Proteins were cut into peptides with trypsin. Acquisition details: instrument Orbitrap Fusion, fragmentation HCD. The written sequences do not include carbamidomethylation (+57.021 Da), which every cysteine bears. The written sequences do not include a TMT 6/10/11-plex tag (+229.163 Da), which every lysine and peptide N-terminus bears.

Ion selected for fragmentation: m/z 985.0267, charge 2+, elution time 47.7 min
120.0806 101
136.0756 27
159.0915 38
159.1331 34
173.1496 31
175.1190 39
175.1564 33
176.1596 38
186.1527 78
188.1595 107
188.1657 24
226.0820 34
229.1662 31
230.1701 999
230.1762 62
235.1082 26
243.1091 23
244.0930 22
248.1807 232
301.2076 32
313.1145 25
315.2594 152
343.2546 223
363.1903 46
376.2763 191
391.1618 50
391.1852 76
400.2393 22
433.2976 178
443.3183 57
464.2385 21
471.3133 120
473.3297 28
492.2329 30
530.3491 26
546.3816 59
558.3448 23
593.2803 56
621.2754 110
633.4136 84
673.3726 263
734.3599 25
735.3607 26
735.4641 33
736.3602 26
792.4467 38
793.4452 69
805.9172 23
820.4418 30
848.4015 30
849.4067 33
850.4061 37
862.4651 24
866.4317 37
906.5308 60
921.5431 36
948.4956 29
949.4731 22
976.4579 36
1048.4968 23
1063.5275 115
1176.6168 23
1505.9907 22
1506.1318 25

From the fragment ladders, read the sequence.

From precursor m/z 985.0267 and charge 2+, the neutral mass comes to 1968.039 Da.

Reading the y ions from the C-terminus, with water plus a proton (19.018) as the start:
y1 376.2763: +357.2585 = K(+229.16)
y2 433.2976: +57.0213 = G
y3 546.3816: +113.0840 = L/I
y4 633.4136: +87.0320 = S
y5 793.4452: +160.0316 = C(+57.02)
y6 906.5308: +113.0856 = L/I
The gap from the last y ion to the whole peptide (MH+) is 1062.52, which corresponds to residues left unassigned

The b ions, taken from the N-terminus, build up from a proton (1.007):
b1 343.2546: +342.2473 = L/I with the terminal +229.16
b2 471.3133: +128.0587 = Q
b3 558.3448: +87.0315 = S
b4 673.3726: +115.0278 = D
b5 820.4418: +147.0692 = F
b6 948.4956: +128.0538 = Q
b7 1063.5275: +115.0319 = D
b8 1176.6168: +113.0893 = L/I

Answer: the peptide is LQSDFQDLCSIGK, with calculated mass 1968.039 Da. The steps do not tell L from I, so the letters chosen there are not shown by the ladders.

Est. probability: 99%
Ion assignments: 120.0806 imm F, 230.1701 intact tag, 315.2594 a1, 343.2546 b1, 376.2763 y1, 391.1618 int DFQ, 433.2976 y2, 443.3183 a2, 471.3133 b2, 530.3491 a3, 546.3816 y3, 558.3448 b3, 633.4136 y4, 673.3726 b4, 792.4467 a5, 793.4452 y5, 820.4418 b5, 906.5308 y6, 948.4956 b6, 1063.5275 b7, 1176.6168 b8